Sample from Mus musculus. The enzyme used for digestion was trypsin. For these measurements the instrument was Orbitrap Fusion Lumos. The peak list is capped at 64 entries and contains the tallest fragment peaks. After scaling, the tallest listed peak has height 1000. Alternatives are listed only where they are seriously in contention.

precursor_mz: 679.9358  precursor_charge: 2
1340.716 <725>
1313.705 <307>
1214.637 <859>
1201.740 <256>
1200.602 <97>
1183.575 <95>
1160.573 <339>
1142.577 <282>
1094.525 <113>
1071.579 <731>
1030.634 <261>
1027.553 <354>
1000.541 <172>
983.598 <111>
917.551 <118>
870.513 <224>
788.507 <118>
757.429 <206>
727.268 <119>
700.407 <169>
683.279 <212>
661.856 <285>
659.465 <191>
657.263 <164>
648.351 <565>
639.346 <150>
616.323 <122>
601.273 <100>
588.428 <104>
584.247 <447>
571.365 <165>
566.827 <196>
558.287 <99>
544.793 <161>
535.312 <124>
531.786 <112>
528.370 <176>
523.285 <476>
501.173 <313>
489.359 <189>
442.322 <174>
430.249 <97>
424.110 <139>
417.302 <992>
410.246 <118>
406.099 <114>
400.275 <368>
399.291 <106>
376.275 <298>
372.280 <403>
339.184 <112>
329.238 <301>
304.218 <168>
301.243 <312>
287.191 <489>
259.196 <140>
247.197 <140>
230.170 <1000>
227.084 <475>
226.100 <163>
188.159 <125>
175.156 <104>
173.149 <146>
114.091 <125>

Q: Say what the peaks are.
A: 376.275 y1 +K(+229.16); 489.359 y2 +L; 659.465 y4 +GL; 788.507 y5 +E; 917.551 y6 +E; 1030.634 y7 +L; 329.238 b1 +(+229.16)-V; 442.322 b2 +L; 571.365 b3 +E; 700.407 b4 +E; 757.429 b5 +G; 870.513 b6 +L; 983.598 b7 +L; 301.243 a1; 230.170 cleaved tag

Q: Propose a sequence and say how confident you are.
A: (+229.16)-VLEEGLLK(+229.16), 99%

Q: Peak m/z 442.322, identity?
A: At m/z 442.322 the ion is b2, which denotes the first 2 residues (VL), charge 1+.

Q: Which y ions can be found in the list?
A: y1, y2, y4, y5, y6 and y7.

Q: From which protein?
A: Myb-binding protein 1A (Mybbp1a, Q7TPV4), residues 286 to 293.